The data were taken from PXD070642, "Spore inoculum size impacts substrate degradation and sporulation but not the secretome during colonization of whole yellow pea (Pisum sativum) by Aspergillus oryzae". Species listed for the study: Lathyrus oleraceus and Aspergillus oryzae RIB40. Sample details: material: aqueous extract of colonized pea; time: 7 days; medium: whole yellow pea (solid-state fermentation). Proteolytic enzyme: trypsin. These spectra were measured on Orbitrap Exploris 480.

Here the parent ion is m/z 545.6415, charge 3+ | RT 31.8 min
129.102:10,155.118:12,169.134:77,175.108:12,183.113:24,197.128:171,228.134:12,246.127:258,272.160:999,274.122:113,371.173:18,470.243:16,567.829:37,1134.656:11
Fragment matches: y11 (1134.656), y11(2+) (567.829), b2 (228.134), y1-H2O (129.102)
Match: LNTTAPEGAPKPTPLK - 0.60 or none of these - 0.40